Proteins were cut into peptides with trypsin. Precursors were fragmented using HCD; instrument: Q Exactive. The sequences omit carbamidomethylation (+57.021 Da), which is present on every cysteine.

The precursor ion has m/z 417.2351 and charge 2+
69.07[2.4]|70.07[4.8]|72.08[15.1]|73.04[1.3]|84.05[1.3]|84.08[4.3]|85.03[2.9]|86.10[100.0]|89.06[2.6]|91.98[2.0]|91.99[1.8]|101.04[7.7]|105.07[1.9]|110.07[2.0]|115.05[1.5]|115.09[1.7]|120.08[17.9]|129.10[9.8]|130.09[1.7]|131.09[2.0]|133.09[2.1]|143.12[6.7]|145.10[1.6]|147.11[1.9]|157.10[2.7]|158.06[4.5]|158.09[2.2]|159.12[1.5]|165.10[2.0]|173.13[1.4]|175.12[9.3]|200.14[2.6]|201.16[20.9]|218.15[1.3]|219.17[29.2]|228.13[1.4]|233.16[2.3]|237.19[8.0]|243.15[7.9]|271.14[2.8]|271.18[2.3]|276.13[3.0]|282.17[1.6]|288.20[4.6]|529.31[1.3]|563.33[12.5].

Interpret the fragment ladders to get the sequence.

Precursor m/z 417.2351 at 2+ works out to 832.456 Da neutral mass.

Stepping through the y ions from the C-terminus, beginning from water plus a proton (19.018):
y1 175.12: +156.10 = R
y2 288.20: +113.08 = L/I
y4 563.33: +275.13 = a gap that could be F + Q, or K + M(+15.99)
Final y -> MH+: 270.13 = a gap that could be N + R

b ladder from the N-terminus, baseline proton = 1.007:
b1 101.04: +100.03 = G with the terminal +43.01
b2 158.06: +57.02 = G
b3 271.14: +113.08 = L/I

So far the sequence reads [Carbamyl]-GGL[275.13 Da]LR, with masses in place of the unread parts. Read L as L or I.

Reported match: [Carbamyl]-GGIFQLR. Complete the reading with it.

FQ accounts for the 275.13 gap (calc. 275.127).
Peptide mass: 832.456 Da (calculated).

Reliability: 0.85
Peak annotations: 73.04 (a1) | 84.05 (imm Q-NH3) | 86.10 (imm L/I) | 101.04 (b1) | 120.08 (imm F) | 158.06 (b2) | 158.09 (y1-NH3) | 175.12 (y1) | 243.15 (a3) | 271.14 (b3) | 271.18 (y2-NH3) | 276.13 (FQ internal) | 282.17 (y4(2+)) | 288.20 (y2) | 563.33 (y4)